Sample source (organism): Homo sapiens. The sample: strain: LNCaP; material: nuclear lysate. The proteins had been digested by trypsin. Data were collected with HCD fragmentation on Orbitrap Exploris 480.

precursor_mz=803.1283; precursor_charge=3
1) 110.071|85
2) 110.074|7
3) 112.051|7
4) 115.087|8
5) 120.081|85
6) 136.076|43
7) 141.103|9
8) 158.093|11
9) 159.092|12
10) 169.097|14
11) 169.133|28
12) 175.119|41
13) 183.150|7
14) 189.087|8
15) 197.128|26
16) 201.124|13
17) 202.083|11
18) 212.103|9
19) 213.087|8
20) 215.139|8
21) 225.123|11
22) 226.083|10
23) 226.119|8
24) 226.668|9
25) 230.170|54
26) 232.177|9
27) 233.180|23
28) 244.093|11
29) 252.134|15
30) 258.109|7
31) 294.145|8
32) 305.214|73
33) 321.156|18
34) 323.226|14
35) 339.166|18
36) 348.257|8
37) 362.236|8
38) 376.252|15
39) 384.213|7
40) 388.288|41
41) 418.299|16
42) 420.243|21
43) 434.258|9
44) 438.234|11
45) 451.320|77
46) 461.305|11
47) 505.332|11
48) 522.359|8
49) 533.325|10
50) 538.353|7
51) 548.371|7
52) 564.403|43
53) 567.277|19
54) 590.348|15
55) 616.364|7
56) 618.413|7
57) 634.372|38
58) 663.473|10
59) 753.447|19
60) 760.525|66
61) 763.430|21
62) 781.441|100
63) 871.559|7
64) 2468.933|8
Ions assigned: y1 +K[+304.2071] (451.320); y2 +L (564.403); y3 +V (663.473); y4 +P (760.525); b1 +[+304.2071]-D (420.243); b2 +I (533.325); b3 +T (634.372); b4 +F (781.441); y5-17 (871.559); b3-18 (616.364); b4-18 (763.430); a2 (505.332); a4 (753.447); PPG internal (252.134); PPGS internal (339.166); PPGSV internal (438.234); PPGSVE internal (567.277); immonium F (120.081); tag ion (305.214)
Interpretation: [+304.2071]-DITFPPGSVEATQPVLK[+304.2071]
Match confidence: 99%
PTMs: a TMTpro tag on the N-terminus and a TMTpro tag on K17
Calculated monoisotopic mass: 2406.3656 Da
Protein match: AT-rich interactive domain-containing protein 1A (ARID1A, O14497)
Protein's organism: Homo sapiens
Residues whose order the peaks leave open: P5-Q13